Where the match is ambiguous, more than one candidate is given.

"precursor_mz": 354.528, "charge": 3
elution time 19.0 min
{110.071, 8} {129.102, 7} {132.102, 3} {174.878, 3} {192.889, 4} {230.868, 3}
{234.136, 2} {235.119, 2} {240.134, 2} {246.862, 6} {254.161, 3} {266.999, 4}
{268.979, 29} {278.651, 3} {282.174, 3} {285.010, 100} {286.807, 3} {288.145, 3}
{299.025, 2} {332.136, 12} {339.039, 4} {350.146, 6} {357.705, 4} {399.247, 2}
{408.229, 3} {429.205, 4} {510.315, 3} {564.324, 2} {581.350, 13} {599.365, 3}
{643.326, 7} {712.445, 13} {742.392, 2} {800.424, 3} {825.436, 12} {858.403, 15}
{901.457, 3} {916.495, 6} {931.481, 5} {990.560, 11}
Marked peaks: 278.651 b_4++, 643.326 b_5+, 742.392 b_6+, 825.436 b_7-H2O+
Peptide call: RRNESVTTV (confidence 90%)
Mods: none; Formula: C42H76N16O16; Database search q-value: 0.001; Protein's organism: Homo sapiens; Precursor neutral mass: 1060.562 Da; Residues whose order the peaks leave open: R1-E4, T7-V9

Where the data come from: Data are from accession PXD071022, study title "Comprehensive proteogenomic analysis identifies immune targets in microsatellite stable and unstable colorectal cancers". Sample origin: Homo sapiens. Sample conditions: material: primary tumor tissue (large intestine); clinical group: colorectal adenocarcinoma; extract: HLA class I peptides (W6/32 immunoprecipitation). The workflow contained no protease digestion step. The spectra were recorded on Orbitrap Ascend.